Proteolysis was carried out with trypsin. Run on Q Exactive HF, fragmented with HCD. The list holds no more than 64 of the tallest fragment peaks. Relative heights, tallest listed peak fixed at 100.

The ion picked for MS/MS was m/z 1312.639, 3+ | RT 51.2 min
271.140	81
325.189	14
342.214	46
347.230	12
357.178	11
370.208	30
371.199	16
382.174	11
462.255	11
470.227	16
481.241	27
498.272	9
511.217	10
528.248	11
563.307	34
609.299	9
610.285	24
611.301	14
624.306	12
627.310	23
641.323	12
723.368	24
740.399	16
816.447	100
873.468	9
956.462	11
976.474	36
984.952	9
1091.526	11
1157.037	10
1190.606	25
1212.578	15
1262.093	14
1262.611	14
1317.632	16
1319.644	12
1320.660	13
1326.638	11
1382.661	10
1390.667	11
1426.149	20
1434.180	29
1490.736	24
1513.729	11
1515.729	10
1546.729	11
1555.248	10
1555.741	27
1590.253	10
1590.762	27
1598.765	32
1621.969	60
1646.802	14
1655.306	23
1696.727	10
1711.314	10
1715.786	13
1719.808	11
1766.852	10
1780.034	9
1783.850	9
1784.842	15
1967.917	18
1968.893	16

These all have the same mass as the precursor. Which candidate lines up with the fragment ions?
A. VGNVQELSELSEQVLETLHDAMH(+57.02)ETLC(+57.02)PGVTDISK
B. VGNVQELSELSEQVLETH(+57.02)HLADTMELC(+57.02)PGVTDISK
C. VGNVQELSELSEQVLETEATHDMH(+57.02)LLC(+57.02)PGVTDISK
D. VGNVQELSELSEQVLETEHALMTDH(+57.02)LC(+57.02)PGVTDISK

Answer: A
b and y ions with a match: 27 for A, 22 for B, 22 for C and 22 for D.

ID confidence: good
Peak labels: 347.230 (y3+ +ISK), 462.255 (y4+ +D), 563.307 (y5+ +T), 816.447 (y8+ +PGV), 976.474 (y9+ +C(+57.02)), 1190.606 (y11+ +TL), 1319.644 (y12+ +E), 1513.729 (y13+ +H(+57.02)), 1715.786 (y15+ +AM), 1967.917 (y17+ +HD), 1091.526 (y19++ +TL), 1212.578 (y21++ +LE), 1262.093 (y22++ +V), 1390.667 (y24++ +EQ), 1434.180 (y25++ +S), 1490.736 (y26++ +L), 1555.248 (y27++ +E), 1598.765 (y28++ +S), 1655.306 (y29++ +L), 1719.808 (y30++ +E), 1783.850 (y31++ +Q), 271.140 (b3+ +VGN), 370.208 (b4+ +V), 498.272 (b5+ +Q), 627.310 (b6+ +E), 740.399 (b7+ +L), 956.462 (b9+ +SE), 1317.632 (y23-NH3++), 1546.729 (y27-NH3++), 1590.253 (y28-NH3++), 1646.802 (y29-NH3++), 1711.314 (y30-NH3++), 481.241 (b5-NH3+), 609.299 (b6-H2O+), 610.285 (b6-NH3+), 723.368 (b7-NH3+), 342.214 (a4+), 357.178 (int(VQE)), 470.227 (int(PGVTD)), 1555.741 (y27++ isotope), 1590.762 (y28-NH3++ isotope)